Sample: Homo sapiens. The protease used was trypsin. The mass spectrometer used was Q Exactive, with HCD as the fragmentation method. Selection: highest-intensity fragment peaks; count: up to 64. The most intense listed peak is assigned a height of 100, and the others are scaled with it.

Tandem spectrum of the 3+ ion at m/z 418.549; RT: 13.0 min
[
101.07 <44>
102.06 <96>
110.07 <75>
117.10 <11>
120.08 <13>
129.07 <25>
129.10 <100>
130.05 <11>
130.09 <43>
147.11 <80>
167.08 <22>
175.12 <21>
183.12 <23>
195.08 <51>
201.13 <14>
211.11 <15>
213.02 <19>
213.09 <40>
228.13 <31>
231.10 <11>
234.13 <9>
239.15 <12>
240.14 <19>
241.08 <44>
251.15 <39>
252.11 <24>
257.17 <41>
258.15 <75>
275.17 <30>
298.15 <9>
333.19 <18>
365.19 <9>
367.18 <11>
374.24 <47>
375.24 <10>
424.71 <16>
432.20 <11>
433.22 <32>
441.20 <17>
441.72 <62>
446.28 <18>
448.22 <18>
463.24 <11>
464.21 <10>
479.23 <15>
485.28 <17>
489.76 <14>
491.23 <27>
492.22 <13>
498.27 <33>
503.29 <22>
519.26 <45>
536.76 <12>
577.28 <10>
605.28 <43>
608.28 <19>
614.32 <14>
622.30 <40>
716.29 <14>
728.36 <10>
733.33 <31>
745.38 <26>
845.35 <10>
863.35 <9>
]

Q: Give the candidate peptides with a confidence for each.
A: EELHNQEVQK - 0.99

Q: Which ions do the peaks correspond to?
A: 147.11 = y1, 275.17 = y2, 374.24 = y3, 503.29 = y4, 498.27 = y8^2, 129.10 = y1-H2O, 130.09 = y1-NH3, 257.17 = y2-H2O, 258.15 = y2-NH3, 485.28 = y4-H2O, 614.32 = y5-NH3, 489.76 = y8-NH3^2, 241.08 = b2-H2O, 491.23 = b4-H2O, 605.28 = b5-H2O, 733.33 = b6-H2O, 102.06 = a1, 228.13 = int VQ, 251.15 = int LH, 252.11 = int HN, 101.07 = imm Q, 110.07 = imm H

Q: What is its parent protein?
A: Non-POU domain-containing octamer-binding protein (NONO, Q15233), residues 327 to 336.

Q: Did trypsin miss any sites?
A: Missed cleavages: none.

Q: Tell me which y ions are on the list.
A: y1, y2, y3, y4 and y8.

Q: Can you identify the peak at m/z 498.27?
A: The identity of the m/z 498.27 peak is y8^2: the last 8 residues (LHNQEVQK), charge 2+.